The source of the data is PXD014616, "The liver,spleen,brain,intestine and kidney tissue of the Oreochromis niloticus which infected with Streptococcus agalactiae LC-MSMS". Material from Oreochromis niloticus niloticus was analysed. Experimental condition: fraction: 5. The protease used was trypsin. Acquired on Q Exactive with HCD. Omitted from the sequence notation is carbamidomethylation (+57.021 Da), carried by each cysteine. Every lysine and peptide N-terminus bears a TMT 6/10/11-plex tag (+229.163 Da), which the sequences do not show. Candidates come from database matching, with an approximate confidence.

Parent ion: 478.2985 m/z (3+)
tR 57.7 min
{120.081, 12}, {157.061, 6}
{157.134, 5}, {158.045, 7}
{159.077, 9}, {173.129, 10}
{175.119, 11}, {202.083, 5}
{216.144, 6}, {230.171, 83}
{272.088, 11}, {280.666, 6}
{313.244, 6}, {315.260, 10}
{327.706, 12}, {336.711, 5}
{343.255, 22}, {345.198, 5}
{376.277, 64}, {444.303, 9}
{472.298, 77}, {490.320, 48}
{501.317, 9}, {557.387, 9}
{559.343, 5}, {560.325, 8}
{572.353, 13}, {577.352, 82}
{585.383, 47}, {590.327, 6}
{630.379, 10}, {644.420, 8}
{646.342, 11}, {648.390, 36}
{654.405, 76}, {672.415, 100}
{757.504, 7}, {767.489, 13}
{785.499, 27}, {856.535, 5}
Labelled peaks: int AS = 159.077; int SN = 202.083; whole tag = 230.171; y(3)-NH3++ = 280.666; a(1) = 315.260; b(1) = 343.255; y(1) = 376.277; a(2) = 444.303; b(2) = 472.298; y(2) = 490.320; a(3) = 557.387; y(3)-H2O = 559.343; y(3)-NH3 = 560.325; y(3) = 577.352; b(3) = 585.383; y(4)-H2O = 630.379; a(4) = 644.420; y(4) = 648.390; b(4)-H2O = 654.405; b(4) = 672.415; a(5) = 757.504; b(5)-H2O = 767.489; b(5) = 785.499; b(6) = 856.535
Possible peptides:
  LEISLASNK: 0.99
PTMs: only the fixed ones
Formula: C58[13C]8H115N13[15N]2O19
Matched intensity: 85%
Neutral mass: 1431.874 Da
Residues whose order the peaks leave open: none